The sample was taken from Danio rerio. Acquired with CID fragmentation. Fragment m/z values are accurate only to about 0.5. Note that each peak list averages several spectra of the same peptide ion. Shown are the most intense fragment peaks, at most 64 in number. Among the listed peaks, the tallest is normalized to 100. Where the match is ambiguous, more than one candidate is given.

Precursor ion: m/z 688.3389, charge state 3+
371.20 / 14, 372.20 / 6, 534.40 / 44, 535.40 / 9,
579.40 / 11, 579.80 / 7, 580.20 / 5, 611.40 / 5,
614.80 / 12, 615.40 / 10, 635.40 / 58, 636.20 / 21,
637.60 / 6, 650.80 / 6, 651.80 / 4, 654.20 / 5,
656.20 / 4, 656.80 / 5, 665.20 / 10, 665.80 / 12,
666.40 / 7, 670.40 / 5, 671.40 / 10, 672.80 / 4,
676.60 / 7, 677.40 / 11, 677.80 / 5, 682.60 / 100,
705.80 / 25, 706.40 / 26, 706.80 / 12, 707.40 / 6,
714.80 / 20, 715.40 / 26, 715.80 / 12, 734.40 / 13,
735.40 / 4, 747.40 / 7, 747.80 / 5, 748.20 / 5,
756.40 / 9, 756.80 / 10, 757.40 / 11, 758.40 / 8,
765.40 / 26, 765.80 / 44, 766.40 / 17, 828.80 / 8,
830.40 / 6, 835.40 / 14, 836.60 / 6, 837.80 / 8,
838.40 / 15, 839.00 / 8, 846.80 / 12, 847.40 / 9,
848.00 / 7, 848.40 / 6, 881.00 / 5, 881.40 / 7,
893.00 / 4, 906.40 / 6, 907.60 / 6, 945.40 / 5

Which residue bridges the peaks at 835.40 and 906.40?
Difference 71.00, in line with alanine (A) (residue mass 71.04).

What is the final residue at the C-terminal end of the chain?
That is arginine (R).

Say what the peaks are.
371.20 = y3 +PVR; 534.40 = y4 +Y; 635.40 = y5 +T; 734.40 = y6 +V; 835.40 = y7 +T; 906.40 = y8 +A; 670.40 = y12^2; 579.40 = b9^2; 614.80 = b10^2 +A; 665.20 = b11^2 +T; 714.80 = b12^2 +V; 765.80 = b13^2 +T; 846.80 = b14^2 +Y; 705.80 = b12-18^2; 756.40 = b13-18^2; 682.60 = parent-18^3; 535.40 = y4+i; 735.40 = y6+i; 836.60 = y7+i

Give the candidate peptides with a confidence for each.
FHFYEGYNVATVTYPVR [0.99]